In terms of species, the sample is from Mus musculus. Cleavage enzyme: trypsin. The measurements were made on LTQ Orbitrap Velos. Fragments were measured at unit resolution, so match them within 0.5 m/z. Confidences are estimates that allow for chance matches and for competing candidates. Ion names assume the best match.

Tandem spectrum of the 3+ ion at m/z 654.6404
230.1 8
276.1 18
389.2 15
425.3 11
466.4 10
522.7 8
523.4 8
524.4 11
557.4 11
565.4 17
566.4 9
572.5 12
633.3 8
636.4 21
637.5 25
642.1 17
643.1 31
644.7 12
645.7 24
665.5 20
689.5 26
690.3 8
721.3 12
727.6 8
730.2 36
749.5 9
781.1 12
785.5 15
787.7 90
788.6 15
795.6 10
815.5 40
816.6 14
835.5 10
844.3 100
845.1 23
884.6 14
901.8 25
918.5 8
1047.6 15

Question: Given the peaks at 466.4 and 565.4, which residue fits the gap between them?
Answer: The two peaks differ by 99.0; this matches valine (V), residue mass 99.1.

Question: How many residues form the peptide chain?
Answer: It contains 15 residues.

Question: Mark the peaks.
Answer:
b2	276.1
b3	389.2
y3	466.4
y8 2+	522.7
y4	565.4
y9 2+	572.5
b5	633.3
y10 2+	665.5
y11 2+	730.2
y12 2+	787.7
y6	815.5
y6 M+1	816.6
y13 2+	844.3
y14 2+	901.8
b7	918.5

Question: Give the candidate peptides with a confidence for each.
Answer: C(cam)DIDEWVTKYSVQYR 99%

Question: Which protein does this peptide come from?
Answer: Retinoschisin (Rs1, Q9Z1L4), residues 142 to 156.